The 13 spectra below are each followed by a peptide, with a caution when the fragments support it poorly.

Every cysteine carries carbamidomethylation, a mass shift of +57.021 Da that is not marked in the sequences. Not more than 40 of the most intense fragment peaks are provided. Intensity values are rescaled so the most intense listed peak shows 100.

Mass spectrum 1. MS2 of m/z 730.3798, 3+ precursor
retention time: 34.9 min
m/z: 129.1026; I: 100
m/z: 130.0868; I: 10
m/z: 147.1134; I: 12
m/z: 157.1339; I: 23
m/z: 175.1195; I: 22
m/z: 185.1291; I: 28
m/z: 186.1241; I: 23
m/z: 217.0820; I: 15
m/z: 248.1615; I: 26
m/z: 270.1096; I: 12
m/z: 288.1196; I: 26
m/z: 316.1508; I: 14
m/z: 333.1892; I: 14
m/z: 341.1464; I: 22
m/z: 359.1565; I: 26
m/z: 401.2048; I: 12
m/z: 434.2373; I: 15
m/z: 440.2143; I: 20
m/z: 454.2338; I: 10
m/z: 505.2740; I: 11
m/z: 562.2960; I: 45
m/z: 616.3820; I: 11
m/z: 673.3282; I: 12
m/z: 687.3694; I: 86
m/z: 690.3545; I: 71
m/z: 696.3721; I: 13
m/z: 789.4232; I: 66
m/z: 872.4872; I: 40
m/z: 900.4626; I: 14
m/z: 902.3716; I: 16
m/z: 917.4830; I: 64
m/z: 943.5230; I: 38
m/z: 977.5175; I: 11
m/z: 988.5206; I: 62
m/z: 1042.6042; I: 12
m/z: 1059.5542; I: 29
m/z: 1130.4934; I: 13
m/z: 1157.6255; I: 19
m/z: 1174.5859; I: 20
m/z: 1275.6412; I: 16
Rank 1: (carb)-TGALSTRLATDAAQVQGATGTR [0.99]
Precursor error: -0.9 ppm; Species: Homo sapiens
Marked peaks: 157.1339 internal AL-CO; 175.1195 y1; 185.1291 internal AL; 217.0820 internal TD; 270.1096 internal ATD-H2O; 288.1196 internal ATD; 333.1892 y3; 359.1565 internal ATDA; 401.2048 internal LATD; 434.2373 y4; 505.2740 y5; 562.2960 y6; 673.3282 y7-NH3; 690.3545 y7; 789.4232 y8; 900.4626 y9-NH3; 917.4830 y9; 988.5206 y10; 1059.5542 y11; 1174.5859 y12; 1275.6412 y13

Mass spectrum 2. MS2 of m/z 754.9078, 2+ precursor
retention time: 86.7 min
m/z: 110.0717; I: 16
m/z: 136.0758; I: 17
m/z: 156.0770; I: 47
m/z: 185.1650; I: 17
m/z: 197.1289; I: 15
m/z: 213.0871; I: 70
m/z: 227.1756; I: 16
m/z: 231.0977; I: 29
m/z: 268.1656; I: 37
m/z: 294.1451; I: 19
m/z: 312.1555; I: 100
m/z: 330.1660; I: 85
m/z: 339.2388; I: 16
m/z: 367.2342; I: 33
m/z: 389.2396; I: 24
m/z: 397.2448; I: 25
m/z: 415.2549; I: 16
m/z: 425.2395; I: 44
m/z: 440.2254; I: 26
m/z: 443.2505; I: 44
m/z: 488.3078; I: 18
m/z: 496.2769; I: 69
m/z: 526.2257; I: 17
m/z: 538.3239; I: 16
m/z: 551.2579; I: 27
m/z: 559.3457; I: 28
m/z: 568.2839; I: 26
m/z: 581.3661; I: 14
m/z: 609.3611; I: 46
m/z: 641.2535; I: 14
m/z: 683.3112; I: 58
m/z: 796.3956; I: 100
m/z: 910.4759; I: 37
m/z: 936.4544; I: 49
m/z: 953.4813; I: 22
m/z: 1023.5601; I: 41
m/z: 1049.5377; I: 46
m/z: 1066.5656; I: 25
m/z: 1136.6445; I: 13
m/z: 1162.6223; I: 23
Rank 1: ETVILR(cit)LDQGNLH [0.99]
Precursor error: +1.1 ppm; Species: Homo sapiens
Marked peaks: 110.0717 H immonium; 156.0770 y1; 213.0871 b2-H2O; 227.1756 internal IL; 231.0977 b2; 312.1555 b3-H2O; 330.1660 b3; 415.2549 a4; 425.2395 b4-H2O; 440.2254 y4; 443.2505 b4; 538.3239 b5-H2O; 551.2579 y5-NH3; 568.2839 y5; 683.3112 y6; 796.3956 y7; 936.4544 y8-NH3; 953.4813 y8; 1049.5377 y9-NH3; 1066.5656 y9; 1162.6223 y10-NH3

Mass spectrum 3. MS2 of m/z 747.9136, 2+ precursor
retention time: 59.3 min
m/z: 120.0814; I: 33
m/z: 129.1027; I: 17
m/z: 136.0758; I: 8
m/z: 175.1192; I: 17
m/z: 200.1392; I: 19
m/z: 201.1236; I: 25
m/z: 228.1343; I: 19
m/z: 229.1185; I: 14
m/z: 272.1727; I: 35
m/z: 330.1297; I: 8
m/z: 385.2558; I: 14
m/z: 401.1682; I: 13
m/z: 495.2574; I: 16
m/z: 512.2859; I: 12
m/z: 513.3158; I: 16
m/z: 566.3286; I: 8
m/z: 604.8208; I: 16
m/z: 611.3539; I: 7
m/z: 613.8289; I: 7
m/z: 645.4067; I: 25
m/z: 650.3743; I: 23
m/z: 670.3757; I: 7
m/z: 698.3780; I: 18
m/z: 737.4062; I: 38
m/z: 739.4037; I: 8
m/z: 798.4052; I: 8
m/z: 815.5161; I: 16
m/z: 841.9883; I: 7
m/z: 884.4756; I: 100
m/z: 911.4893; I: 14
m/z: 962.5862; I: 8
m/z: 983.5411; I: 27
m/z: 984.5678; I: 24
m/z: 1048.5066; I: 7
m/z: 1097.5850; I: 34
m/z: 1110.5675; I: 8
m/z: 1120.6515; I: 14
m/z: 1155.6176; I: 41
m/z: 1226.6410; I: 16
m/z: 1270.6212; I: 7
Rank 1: VGLQNVFSHQLPR [0.99]
Precursor error: +1.6 ppm
Marked peaks: 120.0814 F immonium; 129.1027 a2; 175.1192 y1; 272.1727 y2; 385.2558 y3; 495.2574 b5-NH3; 512.2859 b5; 513.3158 y4; 611.3539 b6; 650.3743 y5; 698.3780 y12^2; 737.4062 y6; 739.4037 parent-NH3^2; 884.4756 y7; 983.5411 y8; 1097.5850 y9; 1110.5675 b10

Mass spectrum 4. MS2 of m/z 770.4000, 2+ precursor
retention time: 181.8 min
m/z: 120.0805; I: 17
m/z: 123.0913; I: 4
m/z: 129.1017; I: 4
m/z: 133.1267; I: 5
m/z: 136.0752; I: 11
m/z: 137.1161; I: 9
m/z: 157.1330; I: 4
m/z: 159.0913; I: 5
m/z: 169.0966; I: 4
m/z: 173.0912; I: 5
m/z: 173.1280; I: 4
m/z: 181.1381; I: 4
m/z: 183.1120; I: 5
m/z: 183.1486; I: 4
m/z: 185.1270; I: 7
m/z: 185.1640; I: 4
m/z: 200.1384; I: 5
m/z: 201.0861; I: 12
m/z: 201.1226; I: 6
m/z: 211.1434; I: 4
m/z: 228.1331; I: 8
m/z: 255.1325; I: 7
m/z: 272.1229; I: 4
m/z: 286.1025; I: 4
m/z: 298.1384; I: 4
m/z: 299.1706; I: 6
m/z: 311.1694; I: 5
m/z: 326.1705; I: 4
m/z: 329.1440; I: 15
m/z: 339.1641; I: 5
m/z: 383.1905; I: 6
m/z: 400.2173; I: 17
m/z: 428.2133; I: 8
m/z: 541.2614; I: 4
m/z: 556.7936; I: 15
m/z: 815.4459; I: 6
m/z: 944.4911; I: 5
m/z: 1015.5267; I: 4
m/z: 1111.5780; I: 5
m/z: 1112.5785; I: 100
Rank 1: SLARPAEEEELAPK [0.55]
Marked peaks: 129.1017 y1-H2O; 173.1280 a2; 183.1120 b2-H2O; 201.1226 b2

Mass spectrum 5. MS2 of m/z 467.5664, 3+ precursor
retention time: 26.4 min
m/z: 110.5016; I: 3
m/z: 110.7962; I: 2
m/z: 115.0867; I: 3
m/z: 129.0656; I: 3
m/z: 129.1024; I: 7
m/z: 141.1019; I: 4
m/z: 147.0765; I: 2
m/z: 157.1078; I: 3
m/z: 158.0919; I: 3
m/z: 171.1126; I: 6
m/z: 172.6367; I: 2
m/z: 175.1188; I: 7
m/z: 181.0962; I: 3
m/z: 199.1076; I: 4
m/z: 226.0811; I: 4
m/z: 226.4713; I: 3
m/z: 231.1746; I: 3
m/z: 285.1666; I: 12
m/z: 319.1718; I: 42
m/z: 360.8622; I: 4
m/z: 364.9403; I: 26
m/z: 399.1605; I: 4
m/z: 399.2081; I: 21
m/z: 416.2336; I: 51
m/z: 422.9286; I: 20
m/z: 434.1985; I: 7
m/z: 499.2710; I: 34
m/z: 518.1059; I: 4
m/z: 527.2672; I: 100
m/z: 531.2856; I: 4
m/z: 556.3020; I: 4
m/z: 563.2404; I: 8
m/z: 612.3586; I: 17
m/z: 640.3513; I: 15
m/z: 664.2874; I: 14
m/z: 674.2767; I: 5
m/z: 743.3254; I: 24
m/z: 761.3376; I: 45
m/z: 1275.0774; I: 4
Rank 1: RQNQIPTEDGSR [0.99]
Precursor error: -2.2 ppm; Species: Homo sapiens
Marked peaks: 157.1078 y1-H2O; 158.0919 y1-NH3; 171.1126 internal PT-CO; 175.1188 y1; 181.0962 internal PT-H2O; 199.1076 internal PT; 285.1666 b2; 319.1718 y3; 399.2081 b3; 434.1985 y4; 499.2710 a4; 527.2672 b4; 563.2404 y5; 612.3586 a5; 640.3513 b5; 664.2874 y6; 743.3254 y7-H2O; 761.3376 y7

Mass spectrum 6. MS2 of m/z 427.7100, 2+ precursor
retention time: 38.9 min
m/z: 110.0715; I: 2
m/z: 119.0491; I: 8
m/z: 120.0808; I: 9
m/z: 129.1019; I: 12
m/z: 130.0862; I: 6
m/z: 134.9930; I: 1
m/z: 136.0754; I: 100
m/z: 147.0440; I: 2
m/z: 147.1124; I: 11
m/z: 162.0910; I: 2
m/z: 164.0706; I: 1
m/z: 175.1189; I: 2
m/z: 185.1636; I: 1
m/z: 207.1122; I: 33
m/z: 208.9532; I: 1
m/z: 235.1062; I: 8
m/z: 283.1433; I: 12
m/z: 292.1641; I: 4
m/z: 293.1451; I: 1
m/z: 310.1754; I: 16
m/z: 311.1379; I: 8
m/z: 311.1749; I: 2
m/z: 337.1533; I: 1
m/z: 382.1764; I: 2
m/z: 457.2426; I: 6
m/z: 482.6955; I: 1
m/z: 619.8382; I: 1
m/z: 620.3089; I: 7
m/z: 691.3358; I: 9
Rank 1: YAYFYK [0.90]
Precursor error: +5.2 ppm; Species: Homo sapiens
Marked peaks: 120.0808 F immonium; 129.1019 y1-H2O; 130.0862 y1-NH3; 136.0754 Y immonium; 147.1124 y1; 207.1122 a2; 235.1062 b2; 283.1433 internal YF-CO; 292.1641 y2-H2O; 293.1451 y2-NH3; 310.1754 y2; 311.1379 internal YF; 382.1764 internal AYF; 457.2426 y3; 620.3089 y4; 691.3358 y5

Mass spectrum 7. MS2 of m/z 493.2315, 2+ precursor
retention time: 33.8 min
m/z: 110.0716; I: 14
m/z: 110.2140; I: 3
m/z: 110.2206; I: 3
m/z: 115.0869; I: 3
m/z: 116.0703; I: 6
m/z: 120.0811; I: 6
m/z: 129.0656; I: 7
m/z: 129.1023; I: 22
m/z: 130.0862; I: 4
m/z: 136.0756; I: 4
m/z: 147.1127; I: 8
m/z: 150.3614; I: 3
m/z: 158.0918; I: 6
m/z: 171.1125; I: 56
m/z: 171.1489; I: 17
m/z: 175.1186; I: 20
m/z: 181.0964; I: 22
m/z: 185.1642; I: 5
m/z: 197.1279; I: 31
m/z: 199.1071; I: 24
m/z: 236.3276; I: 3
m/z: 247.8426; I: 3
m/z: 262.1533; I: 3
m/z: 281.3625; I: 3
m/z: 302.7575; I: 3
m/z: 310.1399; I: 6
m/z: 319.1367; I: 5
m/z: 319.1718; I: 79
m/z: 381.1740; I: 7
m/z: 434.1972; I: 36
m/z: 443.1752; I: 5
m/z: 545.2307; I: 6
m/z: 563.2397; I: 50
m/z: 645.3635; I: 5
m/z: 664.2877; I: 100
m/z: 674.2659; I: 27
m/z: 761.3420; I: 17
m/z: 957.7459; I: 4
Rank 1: (pyro)-QIPTEDGSR [0.99]
Precursor error: -2.8 ppm; Species: Homo sapiens
Marked peaks: 158.0918 y1-NH3; 171.1125 internal PT-CO; 175.1186 y1; 181.0964 internal PT-H2O; 197.1279 a2; 199.1071 internal PT; 262.1533 y2; 319.1718 y3; 381.1740 y7^2; 434.1972 y4; 443.1752 internal PTED; 545.2307 y5-H2O; 563.2397 y5; 664.2877 y6; 761.3420 y7

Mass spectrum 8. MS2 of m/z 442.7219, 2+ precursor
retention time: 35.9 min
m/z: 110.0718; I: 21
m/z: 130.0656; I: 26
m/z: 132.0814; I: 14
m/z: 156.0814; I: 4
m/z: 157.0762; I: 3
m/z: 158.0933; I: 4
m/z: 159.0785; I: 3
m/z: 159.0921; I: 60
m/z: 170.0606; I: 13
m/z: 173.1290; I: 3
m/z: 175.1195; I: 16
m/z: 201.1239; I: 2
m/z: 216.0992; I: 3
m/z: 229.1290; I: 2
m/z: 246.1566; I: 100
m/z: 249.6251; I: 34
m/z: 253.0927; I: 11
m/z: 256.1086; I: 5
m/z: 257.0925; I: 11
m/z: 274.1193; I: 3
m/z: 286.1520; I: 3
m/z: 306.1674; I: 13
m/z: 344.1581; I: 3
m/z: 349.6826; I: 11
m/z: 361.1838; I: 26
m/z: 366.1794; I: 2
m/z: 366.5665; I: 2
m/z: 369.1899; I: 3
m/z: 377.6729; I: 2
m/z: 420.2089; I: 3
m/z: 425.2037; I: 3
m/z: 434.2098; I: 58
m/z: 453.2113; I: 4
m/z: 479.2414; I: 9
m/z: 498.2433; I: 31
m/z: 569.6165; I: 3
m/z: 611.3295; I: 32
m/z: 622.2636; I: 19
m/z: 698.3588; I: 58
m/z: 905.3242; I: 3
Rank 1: WSLHDAR [0.99]
Precursor error: -0.9 ppm; Species: Homo sapiens
Marked peaks: 110.0718 H immonium; 158.0933 y1-NH3; 159.0921 W immonium; 173.1290 internal SL-CO; 175.1195 y1; 201.1239 internal SL; 229.1290 y2-NH3; 246.1566 y2; 249.6251 y4^2; 253.0927 internal HD; 256.1086 b2-H2O; 274.1193 b2; 306.1674 y5^2; 344.1581 y3-NH3; 349.6826 y6^2; 361.1838 y3; 366.1794 internal LHD; 369.1899 b3-H2O; 434.2098 parent-NH3^2; 453.2113 internal SLHD; 498.2433 y4; 611.3295 y5; 698.3588 y6

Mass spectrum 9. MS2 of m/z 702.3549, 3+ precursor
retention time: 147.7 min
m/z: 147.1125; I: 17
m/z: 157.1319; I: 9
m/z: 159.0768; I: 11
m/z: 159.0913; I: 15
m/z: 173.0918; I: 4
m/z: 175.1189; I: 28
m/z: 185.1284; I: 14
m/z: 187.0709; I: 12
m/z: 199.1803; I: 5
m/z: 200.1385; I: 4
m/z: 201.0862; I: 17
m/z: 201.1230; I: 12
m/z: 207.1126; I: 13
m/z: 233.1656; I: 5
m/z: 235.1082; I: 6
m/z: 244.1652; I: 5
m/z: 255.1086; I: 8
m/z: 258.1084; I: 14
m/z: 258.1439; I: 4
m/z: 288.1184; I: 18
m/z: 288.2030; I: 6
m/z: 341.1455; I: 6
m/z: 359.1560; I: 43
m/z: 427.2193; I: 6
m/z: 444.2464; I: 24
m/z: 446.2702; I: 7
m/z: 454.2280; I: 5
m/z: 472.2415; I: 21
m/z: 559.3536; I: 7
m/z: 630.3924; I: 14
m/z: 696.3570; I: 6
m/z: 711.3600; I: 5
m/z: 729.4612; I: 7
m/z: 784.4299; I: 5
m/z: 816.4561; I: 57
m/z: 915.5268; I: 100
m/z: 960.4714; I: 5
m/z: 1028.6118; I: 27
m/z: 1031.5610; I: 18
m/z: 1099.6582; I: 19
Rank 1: (ac)-DYQGGRTGEAIVDAALSALR [0.90]
Precursor error: -5.7 ppm; Species: Homo sapiens
Marked peaks: 157.1319 internal AI-CO; 159.0768 internal TG; 173.0918 internal EA-CO; 175.1189 y1; 185.1284 internal AI; 187.0709 internal GE; 201.0862 internal EA; 201.1230 internal LS; 258.1084 internal GEA; 288.1184 internal TGE; 288.2030 y2; 359.1560 internal TGEA; 446.2702 y4; 559.3536 y5; 630.3924 y6; 696.3570 parent-H2O^3; 816.4561 y8; 915.5268 y9; 1028.6118 y10; 1099.6582 y11

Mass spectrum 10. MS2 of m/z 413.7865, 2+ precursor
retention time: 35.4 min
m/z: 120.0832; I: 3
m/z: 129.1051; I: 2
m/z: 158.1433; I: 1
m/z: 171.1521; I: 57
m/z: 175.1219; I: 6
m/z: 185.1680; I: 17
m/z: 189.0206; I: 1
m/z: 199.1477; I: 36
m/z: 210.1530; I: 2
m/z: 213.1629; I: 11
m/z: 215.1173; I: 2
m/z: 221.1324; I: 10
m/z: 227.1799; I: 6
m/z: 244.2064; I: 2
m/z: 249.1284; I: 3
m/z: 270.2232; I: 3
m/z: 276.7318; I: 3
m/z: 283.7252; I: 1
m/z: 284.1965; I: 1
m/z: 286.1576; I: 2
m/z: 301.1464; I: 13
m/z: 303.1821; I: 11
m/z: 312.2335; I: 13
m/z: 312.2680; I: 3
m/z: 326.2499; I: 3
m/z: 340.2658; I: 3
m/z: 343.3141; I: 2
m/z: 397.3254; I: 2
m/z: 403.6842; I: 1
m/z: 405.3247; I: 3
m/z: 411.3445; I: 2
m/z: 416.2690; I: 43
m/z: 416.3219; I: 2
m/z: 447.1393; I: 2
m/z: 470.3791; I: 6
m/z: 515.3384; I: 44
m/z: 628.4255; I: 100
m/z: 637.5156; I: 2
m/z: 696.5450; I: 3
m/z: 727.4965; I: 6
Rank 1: (ac)-RIVLKR [0.20]; (ac)-RLVIKR [0.20]
Marked peaks (first sequence): 175.1219 y1

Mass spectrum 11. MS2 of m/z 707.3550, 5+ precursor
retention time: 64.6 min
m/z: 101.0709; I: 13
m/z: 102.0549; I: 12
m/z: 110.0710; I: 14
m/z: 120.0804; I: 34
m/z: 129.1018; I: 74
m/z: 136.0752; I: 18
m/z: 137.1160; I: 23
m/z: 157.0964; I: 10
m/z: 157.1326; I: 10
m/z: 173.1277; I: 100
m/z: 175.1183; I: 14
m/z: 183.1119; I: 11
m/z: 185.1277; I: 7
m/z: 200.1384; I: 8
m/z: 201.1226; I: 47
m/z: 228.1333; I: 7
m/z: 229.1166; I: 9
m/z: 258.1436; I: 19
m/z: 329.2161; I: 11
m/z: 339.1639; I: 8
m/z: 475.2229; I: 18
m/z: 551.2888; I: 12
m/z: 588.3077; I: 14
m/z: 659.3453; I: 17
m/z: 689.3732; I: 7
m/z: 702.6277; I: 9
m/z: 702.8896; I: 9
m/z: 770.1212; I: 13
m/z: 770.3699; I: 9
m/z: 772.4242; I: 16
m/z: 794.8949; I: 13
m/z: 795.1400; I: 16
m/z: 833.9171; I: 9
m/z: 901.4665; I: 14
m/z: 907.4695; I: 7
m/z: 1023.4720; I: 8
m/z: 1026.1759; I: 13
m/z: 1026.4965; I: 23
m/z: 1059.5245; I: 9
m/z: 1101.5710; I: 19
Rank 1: SIGVVGTAEDNRSHSAHFFEFLTKELALGQDR picked at isotope +1 [0.60]; SIGVVGTAEDN(deam)RSHSAHFFEFLTKELALGQDR [0.30]
Marked peaks (first sequence): 101.0709 Q immonium; 102.0549 E immonium; 110.0710 H immonium; 120.0804 F immonium; 129.1018 internal GV-CO; 157.0964 internal GV; 157.1326 internal LA-CO; 173.1277 a2; 175.1183 y1; 183.1119 b2-H2O; 185.1277 internal LA; 201.1226 b2; 258.1436 b3; 475.2229 y4; 588.3077 y5; 659.3453 y6; 772.4242 y7; 901.4665 y8; 907.4695 y15^2

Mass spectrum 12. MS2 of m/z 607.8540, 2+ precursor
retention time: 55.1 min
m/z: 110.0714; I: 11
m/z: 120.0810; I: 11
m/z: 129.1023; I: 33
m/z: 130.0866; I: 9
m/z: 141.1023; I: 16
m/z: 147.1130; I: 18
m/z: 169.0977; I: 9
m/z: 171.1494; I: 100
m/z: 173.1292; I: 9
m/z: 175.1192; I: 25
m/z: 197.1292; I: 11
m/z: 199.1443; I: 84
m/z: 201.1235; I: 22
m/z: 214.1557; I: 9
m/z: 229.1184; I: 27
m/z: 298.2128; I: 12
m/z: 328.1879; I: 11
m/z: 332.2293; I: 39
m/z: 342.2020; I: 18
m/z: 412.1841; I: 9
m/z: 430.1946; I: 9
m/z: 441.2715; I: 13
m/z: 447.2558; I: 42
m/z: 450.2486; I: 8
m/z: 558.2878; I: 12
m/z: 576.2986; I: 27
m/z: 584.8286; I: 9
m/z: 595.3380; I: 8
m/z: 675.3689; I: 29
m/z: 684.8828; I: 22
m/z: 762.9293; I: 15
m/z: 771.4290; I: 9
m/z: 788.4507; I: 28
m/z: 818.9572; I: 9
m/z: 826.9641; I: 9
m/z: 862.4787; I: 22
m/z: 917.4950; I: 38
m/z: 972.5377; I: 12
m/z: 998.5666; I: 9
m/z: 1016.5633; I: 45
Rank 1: VVVELVEN(deam)GKK [0.99]
Precursor error: +1.4 ppm; Species: Homo sapiens
Marked peaks: 129.1023 y1-H2O; 130.0866 y1-NH3; 147.1130 y1; 171.1494 a2; 199.1443 b2; 201.1235 internal VE-CO; 229.1184 internal VE; 298.2128 b3; 328.1879 internal VVE; 332.2293 y3; 342.2020 internal VEL; 430.1946 internal EN(deam)GK; 441.2715 internal VVEL; 447.2558 y4; 450.2486 y8-H2O^2; 558.2878 y5-H2O; 576.2986 y5; 675.3689 y6; 771.4290 y7-NH3; 788.4507 y7; 917.4950 y8; 1016.5633 y9

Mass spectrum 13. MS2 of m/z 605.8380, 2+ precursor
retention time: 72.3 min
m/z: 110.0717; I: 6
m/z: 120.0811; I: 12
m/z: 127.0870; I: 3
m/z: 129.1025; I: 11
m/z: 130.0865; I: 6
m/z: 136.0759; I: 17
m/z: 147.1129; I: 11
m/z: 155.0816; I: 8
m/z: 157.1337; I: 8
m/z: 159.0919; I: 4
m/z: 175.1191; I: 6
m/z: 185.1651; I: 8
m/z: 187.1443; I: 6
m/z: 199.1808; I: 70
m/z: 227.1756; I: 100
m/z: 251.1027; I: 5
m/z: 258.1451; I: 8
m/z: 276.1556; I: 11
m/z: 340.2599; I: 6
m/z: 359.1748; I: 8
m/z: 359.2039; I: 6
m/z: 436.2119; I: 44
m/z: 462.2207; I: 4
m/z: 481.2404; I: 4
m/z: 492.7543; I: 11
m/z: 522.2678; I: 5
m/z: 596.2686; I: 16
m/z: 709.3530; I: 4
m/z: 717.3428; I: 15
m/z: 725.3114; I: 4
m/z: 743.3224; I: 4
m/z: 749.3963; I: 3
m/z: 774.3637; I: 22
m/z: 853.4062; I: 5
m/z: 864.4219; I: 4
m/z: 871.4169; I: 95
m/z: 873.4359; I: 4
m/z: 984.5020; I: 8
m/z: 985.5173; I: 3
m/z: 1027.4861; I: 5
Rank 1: LLLPGPSAADEK [0.99]
Precursor error: +0.8 ppm; Species: Homo sapiens
Marked peaks: 127.0870 internal PG-CO; 129.1025 y1-H2O; 130.0865 y1-NH3; 147.1129 y1; 155.0816 internal PG; 199.1808 a2; 227.1756 b2; 258.1451 y2-H2O; 276.1556 y2; 340.2599 b3; 359.1748 y7^2; 436.2119 y9^2; 462.2207 y4; 481.2404 internal PGPSAA; 492.7543 y10^2; 717.3428 y7; 774.3637 y8; 853.4062 y9-H2O; 871.4169 y9; 984.5020 y10

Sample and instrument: The origin of the sample is Homo sapiens. The fragments were produced by HCD.